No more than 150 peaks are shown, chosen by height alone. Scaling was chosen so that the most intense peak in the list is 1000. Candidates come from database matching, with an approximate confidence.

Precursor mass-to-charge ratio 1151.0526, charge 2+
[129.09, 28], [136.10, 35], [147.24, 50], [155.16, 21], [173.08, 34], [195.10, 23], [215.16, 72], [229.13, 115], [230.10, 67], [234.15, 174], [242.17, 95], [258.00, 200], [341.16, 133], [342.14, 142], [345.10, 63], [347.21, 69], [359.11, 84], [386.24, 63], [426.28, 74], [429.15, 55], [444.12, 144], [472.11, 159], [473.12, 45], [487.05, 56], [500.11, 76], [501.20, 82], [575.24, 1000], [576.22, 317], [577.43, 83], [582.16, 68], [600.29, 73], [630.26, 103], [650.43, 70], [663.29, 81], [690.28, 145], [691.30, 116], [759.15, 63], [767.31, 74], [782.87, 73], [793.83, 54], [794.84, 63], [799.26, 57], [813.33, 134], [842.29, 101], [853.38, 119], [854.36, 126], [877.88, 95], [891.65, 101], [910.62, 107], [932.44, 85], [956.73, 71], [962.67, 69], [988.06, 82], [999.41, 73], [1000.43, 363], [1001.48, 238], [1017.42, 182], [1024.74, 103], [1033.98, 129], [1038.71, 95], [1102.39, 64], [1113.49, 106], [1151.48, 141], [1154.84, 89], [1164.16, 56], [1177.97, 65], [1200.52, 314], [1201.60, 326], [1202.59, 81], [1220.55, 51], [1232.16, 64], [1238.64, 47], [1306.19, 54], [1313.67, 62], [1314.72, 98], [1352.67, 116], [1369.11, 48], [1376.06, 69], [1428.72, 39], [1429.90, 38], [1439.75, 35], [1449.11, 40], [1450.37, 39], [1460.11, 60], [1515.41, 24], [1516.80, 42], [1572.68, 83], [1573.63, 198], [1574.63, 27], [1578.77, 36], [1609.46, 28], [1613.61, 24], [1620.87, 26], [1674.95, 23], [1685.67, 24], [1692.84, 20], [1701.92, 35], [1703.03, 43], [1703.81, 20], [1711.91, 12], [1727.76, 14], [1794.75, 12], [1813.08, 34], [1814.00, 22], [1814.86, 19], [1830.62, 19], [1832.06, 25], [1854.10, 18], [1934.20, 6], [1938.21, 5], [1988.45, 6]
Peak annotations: 234.15 y2 +SK; 347.21 y3 +I; 575.24 y5 +PM; 690.28 y6 +D; 853.38 y7 +Y; 1000.43 y8 +F; 1113.49 y9 +I; 1200.52 y10 +S; 1313.67 y11 +I; 1428.72 y12 +D; 1572.68 y14 +GS; 215.16 b2 +VD; 359.11 b4 +SG; 472.11 b5 +I; 600.29 b6 +Q; 129.09 y1-H2O; 842.29 y15-H2O^2; 341.16 b4-H2O; 582.16 b6-H2O; 444.12 a5; 136.10 immonium Y; 473.12 b5 13C; 576.22 y5 13C; 1001.48 y8 13C; 1429.90 y12 13C
Sequence: VDSGIQEGSDISIFYDPMISK [high]
Mass error: +1.1 ppm

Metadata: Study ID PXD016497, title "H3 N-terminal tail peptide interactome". The sample comes from Xenopus laevis. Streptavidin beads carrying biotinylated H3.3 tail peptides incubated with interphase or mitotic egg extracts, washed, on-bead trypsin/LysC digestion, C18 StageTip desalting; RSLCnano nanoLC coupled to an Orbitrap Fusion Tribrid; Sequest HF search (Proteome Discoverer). Sample details: material: egg extract; extract: biotinylated H3.3 N-terminal tail peptide pull-down, streptavidin beads. The peptides result from digestion with trypsin. Fragmentation mode: HCD. Expect fragment mass errors of up to 0.5 m/z.